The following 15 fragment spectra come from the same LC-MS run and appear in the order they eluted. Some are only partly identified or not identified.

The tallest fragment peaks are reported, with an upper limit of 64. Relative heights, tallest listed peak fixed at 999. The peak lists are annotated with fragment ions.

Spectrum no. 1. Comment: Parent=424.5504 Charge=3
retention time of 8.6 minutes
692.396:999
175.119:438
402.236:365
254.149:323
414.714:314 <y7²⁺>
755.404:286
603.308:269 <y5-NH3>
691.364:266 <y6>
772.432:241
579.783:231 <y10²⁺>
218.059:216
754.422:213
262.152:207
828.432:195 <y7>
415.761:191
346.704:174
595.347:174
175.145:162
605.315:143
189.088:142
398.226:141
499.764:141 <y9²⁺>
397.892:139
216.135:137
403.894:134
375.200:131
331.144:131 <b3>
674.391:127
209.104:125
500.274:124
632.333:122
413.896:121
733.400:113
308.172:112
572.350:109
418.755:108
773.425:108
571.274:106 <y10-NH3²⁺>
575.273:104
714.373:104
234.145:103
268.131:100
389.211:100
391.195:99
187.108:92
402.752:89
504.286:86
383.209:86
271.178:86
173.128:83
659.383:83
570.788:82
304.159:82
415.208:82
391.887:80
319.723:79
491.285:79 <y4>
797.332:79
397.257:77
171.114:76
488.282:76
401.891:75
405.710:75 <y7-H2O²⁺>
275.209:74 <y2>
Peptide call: LC(+57.02)GIHAEESKK
Confidence in the match: moderate
Alternative assignments: nothing close

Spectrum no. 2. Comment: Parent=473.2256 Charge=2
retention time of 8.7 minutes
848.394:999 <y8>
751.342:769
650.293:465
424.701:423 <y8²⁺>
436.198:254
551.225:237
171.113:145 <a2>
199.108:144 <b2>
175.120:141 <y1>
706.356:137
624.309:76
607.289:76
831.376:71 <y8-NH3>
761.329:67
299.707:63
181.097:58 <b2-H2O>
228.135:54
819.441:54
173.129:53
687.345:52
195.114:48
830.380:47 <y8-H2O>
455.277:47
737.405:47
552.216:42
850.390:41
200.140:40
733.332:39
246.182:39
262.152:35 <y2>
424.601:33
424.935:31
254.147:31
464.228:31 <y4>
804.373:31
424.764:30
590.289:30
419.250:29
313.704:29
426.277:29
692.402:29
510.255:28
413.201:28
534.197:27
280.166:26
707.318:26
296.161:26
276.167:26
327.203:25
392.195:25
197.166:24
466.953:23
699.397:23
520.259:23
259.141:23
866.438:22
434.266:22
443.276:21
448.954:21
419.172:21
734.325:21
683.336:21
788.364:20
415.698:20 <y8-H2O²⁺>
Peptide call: PTEGPAMSR
Confidence in the match: very low
Alternative assignments: nothing close

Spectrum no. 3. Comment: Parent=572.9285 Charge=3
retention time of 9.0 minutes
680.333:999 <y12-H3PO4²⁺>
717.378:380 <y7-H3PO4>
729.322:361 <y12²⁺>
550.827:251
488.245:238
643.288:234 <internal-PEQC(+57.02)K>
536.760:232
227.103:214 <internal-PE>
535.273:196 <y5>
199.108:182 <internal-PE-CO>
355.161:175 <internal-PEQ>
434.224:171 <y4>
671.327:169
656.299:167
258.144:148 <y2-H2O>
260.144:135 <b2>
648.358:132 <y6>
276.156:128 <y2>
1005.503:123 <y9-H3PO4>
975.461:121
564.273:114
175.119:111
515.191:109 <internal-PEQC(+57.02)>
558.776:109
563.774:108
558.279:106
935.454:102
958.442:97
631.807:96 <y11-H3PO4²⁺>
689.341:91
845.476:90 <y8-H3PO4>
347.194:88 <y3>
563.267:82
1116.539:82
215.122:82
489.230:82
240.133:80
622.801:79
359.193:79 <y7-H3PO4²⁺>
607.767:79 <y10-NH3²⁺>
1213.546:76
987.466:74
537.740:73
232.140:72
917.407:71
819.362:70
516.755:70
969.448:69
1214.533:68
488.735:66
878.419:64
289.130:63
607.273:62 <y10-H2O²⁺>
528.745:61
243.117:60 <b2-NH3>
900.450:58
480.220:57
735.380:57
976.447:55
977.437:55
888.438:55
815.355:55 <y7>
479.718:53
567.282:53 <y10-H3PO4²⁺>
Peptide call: MKPEQC(+57.02)KS(+79.97)LTSAEK
Confidence in the match: very high
Alternative assignments: nothing close
Modifications: carbamidomethylation on C6 and phosphorylation on S8 | Elemental formula: C67H118N19O27PS2 | Explained intensity: 53%

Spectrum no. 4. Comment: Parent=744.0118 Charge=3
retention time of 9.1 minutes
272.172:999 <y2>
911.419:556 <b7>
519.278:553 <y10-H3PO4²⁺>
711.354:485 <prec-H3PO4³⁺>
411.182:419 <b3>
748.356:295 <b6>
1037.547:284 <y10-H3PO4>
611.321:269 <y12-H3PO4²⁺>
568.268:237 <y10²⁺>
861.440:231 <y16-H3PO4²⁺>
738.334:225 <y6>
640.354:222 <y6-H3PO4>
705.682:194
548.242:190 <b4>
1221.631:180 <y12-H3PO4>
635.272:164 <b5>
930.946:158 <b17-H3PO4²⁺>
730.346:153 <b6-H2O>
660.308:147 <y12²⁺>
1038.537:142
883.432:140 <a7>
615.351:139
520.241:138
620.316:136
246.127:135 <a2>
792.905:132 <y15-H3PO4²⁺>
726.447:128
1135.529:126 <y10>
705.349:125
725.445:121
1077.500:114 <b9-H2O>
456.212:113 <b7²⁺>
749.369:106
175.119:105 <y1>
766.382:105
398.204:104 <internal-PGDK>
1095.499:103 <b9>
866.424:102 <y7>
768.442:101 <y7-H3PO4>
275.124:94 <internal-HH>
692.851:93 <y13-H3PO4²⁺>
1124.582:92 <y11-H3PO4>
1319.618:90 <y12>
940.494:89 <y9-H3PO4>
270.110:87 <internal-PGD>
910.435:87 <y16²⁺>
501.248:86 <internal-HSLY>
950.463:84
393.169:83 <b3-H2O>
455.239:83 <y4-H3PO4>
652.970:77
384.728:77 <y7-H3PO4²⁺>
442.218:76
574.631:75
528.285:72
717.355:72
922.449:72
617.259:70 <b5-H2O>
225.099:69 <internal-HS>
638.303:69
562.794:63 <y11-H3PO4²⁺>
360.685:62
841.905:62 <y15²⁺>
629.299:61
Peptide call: C(+57.02)LHHSLYPSPGDKGKNS(+79.97)PR
Confidence in the match: very high
Alternative assignments: nothing close
Modifications: carbamidomethylation on C1 and phosphorylation on S17 | Elemental formula: C92H145N30O31PS | Explained intensity: 80%

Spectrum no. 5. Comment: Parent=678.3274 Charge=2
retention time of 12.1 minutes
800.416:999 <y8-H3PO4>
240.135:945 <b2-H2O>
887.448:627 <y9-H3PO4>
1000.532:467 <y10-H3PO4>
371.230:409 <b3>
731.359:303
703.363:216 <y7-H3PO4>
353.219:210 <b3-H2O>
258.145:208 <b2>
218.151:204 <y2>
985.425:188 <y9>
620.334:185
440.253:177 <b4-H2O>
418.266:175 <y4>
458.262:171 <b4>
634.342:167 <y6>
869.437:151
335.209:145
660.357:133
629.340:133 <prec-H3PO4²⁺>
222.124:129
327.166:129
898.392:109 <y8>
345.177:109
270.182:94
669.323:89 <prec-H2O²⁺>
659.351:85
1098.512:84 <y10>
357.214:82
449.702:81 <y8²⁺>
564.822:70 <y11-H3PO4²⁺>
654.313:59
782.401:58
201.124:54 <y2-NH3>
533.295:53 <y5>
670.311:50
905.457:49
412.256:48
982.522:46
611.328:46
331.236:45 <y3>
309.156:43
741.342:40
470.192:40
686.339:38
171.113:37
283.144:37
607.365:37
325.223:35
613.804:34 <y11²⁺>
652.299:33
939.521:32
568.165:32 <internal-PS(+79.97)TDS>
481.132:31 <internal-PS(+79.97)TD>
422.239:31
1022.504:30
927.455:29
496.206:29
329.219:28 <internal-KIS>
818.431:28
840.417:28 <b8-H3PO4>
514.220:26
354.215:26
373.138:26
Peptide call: EKISPS(+79.97)TDSLAK
Confidence in the match: very high
Alternative assignments: nothing close
Modifications: phosphorylation on S6 | Elemental formula: C54H95N14O24P | Explained intensity: 71%

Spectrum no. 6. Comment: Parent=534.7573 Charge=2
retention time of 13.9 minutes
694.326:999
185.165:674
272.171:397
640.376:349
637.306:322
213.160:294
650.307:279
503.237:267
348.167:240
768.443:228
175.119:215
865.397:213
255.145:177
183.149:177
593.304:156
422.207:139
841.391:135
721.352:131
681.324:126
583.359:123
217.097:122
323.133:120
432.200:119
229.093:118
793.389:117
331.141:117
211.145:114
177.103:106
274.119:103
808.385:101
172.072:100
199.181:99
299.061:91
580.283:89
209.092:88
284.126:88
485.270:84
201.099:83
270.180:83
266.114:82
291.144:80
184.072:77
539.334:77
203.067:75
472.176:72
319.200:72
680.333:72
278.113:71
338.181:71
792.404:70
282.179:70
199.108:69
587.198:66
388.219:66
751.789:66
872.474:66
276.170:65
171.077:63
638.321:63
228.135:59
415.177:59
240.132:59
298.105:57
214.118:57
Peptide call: unknown

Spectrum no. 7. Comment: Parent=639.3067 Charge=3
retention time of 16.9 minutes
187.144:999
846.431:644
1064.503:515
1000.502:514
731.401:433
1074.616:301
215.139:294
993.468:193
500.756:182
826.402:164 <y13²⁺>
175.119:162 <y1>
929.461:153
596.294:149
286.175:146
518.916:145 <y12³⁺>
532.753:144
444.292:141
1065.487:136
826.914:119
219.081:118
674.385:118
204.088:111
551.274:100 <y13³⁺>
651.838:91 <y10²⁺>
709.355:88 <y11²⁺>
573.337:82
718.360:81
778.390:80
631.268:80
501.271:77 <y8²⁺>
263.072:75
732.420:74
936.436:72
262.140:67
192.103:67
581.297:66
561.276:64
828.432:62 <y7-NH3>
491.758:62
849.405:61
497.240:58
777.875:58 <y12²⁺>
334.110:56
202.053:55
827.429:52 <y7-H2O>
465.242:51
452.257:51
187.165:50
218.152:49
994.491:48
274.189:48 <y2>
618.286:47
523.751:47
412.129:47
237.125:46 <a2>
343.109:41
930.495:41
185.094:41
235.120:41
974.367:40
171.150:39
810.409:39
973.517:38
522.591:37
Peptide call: YTPHDWDRSNELQVR
Confidence in the match: high
Alternative assignments: nothing close
Modifications: none | Elemental formula: C83H122N26O27 | Explained intensity: 13%

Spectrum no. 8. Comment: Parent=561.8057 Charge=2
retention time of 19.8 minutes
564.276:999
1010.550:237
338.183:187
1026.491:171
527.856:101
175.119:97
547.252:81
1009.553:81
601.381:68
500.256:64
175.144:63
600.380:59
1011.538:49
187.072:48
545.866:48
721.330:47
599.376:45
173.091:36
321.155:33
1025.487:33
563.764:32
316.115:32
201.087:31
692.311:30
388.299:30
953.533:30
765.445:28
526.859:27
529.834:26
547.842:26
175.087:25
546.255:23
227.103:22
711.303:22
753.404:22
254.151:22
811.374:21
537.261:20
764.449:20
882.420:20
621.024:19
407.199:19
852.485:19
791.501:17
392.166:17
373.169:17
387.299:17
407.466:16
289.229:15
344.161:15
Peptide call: unknown

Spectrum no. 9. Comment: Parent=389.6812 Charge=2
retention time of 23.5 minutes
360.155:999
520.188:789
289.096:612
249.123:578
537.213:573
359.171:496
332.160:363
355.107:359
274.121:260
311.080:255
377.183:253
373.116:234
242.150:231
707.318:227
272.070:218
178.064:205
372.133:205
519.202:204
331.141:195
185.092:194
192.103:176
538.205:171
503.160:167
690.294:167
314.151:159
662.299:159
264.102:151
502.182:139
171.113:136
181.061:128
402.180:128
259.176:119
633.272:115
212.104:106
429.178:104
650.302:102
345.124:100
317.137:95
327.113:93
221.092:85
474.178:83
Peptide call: unidentified

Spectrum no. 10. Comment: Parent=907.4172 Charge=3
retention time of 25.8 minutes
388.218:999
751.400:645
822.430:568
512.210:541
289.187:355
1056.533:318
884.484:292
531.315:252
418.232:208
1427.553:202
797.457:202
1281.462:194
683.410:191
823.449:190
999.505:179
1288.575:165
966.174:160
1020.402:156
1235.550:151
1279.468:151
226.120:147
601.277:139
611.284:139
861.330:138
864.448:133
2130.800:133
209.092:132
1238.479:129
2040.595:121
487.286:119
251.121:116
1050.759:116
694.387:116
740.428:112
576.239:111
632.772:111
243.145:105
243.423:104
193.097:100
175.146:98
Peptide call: unknown

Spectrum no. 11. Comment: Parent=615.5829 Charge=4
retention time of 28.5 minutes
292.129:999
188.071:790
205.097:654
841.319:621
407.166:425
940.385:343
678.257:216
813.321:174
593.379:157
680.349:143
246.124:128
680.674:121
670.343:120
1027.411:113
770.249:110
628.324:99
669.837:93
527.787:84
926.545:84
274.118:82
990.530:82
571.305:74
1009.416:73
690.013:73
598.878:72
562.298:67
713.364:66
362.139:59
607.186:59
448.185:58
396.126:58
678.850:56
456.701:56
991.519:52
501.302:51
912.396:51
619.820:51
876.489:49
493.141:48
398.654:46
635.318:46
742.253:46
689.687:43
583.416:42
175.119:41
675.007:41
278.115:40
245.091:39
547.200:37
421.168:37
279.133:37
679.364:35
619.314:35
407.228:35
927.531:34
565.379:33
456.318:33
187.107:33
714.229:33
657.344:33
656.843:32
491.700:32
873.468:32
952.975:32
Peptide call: no reliable match

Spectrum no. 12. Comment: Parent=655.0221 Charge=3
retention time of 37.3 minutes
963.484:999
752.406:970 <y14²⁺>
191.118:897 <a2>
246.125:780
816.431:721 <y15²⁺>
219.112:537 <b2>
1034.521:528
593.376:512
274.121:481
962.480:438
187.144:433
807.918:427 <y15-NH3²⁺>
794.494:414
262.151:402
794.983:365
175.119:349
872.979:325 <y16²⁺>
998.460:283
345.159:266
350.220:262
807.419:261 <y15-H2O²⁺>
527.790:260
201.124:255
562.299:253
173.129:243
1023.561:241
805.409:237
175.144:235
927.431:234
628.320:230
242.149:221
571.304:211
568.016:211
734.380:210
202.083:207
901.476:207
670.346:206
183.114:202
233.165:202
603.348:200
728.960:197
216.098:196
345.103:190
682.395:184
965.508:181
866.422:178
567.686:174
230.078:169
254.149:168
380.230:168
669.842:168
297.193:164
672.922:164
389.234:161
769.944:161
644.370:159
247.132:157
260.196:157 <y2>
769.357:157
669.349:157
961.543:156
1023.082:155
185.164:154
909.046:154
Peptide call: AFIQGLETGRDVVSETLK
Confidence in the match: low
Alternative assignments: nothing close
Probable second peptide in the scan: C(+57.02)LAPMMSEVLR (2+), giving y1 175.119, b2 274.121, b3 345.159, y5 603.348, y6 734.380, y8 962.480

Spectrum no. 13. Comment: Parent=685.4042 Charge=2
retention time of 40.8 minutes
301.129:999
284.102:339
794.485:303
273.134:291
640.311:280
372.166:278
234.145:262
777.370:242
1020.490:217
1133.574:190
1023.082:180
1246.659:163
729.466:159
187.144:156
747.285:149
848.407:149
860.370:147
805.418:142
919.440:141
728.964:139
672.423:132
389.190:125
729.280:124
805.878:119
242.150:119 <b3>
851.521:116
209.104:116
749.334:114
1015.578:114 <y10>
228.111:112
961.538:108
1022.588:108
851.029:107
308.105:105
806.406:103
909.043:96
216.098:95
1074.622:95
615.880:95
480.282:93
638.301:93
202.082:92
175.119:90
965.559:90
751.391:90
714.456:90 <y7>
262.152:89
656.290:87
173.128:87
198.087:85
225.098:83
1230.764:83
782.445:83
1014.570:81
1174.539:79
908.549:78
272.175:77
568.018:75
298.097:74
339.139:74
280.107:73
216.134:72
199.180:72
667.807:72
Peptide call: GALLDSVVILGGQK
Confidence in the match: low
Alternative assignments: nothing close

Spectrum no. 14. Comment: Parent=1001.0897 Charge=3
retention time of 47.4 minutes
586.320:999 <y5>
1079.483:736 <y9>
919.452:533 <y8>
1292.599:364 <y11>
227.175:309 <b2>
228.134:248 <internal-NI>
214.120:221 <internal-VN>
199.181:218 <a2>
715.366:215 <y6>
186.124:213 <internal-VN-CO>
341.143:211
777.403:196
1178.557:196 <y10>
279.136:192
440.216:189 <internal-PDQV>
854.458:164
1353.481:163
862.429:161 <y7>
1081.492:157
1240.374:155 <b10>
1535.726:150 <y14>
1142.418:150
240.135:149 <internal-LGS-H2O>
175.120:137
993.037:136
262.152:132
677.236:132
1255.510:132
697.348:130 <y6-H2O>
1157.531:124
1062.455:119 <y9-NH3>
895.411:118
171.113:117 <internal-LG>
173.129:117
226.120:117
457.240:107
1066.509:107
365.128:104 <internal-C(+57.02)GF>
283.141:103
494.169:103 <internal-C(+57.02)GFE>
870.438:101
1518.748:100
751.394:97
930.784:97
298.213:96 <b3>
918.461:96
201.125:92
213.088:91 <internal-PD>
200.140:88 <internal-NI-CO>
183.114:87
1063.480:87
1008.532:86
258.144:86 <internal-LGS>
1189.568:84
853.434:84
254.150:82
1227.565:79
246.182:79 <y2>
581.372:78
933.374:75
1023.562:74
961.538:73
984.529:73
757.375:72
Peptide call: ILASS(+79.97)C(+57.02)C(+57.02)S(+79.97)SNILGSVNVC(+57.02)GFEPDQVK
Confidence in the match: very low
Alternative assignments: ILAS(+79.97)SC(+57.02)C(+57.02)S(+79.97)SNILGSVNVC(+57.02)GFEPDQVK, very low; ILAS(+79.97)S(+79.97)C(+57.02)C(+57.02)SSNILGSVNVC(+57.02)GFEPDQVK, very low; ILASS(+79.97)C(+57.02)C(+57.02)SS(+79.97)NILGSVNVC(+57.02)GFEPDQVK, very low
The doubt is over which residue is modified.

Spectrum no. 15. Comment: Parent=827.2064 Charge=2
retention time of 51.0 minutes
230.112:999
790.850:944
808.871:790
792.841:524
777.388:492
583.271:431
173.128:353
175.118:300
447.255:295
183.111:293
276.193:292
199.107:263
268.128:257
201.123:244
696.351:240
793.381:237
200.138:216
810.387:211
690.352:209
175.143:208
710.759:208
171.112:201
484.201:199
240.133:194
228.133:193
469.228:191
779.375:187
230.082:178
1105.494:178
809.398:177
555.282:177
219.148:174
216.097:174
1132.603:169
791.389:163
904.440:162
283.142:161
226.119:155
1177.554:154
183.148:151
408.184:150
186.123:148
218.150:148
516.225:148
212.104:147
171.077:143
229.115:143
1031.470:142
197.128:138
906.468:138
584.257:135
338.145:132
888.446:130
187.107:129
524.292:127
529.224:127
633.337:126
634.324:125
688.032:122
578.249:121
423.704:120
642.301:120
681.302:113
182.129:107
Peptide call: no peptide assigned

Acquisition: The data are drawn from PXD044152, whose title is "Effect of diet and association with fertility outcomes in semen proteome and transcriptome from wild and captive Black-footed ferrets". The analysed material came from Mustela nigripes. The sample: material: semen (pooled by diet group); method: C18 nanoLC 60 min, Orbitrap Exploris 480, data-dependent acquisition. Peptides were produced with trypsin as the protease.